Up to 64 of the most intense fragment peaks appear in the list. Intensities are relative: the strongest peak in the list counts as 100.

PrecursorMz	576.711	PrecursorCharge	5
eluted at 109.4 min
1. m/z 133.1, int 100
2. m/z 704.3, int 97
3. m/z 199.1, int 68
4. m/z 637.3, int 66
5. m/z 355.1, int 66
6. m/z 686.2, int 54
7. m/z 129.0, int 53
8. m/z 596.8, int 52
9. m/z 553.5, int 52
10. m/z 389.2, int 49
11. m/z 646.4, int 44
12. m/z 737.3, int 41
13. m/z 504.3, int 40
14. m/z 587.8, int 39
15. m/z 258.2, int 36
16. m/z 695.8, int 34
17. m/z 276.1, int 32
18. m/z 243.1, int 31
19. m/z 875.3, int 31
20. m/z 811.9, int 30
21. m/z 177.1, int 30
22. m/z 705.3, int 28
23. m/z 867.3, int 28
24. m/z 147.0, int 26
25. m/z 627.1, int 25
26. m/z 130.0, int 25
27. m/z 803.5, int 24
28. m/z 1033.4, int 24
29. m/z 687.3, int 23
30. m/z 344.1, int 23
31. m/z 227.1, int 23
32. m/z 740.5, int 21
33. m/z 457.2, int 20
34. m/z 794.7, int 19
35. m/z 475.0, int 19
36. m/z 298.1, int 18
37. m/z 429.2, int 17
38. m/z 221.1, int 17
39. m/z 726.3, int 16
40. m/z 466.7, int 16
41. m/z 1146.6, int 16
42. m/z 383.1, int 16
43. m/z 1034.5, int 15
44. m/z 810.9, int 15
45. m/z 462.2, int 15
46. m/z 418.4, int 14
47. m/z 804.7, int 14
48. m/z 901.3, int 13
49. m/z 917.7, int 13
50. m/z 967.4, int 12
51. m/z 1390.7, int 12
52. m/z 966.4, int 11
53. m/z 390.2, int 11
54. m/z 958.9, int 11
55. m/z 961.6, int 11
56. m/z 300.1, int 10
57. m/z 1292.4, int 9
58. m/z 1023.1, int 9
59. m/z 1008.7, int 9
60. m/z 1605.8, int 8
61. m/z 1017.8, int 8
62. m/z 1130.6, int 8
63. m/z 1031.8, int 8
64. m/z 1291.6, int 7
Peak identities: y1 +K = 147.0 | y2 +E = 276.1 | y3 +L = 389.2 | y4 +D = 504.3 | y6 +EA = 704.3 | y9 +SEI = 1033.4 | y10 +I = 1146.6 | b2 +IL = 227.1 | b4 +DD = 457.2 | b9²⁺ = 553.5 | b10²⁺ +S = 596.8 | b11 +V = 1291.6 | b11²⁺ = 646.4 | b12 +V = 1390.7 | b12²⁺ = 695.8 | b14 +TN = 1605.8 | b14²⁺ = 803.5 | b15²⁺ +K = 867.3 | b17²⁺ +IS = 967.4 | b18²⁺ +E = 1031.8 | y1-H2O = 129.0 | b13-H2O²⁺ = 737.3 | b18-H2O²⁺ = 1023.1 | a2 = 199.1 | a4 = 429.2 | b6 or b19³⁺ = 726.3 | y3 13C = 390.2 | y6 13C = 705.3 | y9 13C = 1034.5
Best hit: ILDDLRHLESVVTNKISEIEADLEK, 99%
Modifications: none | Intensity explained: 50% | Backbone bonds with an ion: 16 of 24 | Measured neutral mass: 2878.519 Da | Order not fixed by the main ion series: L5-E9, T13-N14, E20-A21

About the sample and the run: For digestion, trypsin was used. Instrument: Orbitrap Fusion (fragmentation by HCD). MS2 resolution: low (0.5 m/z tolerance).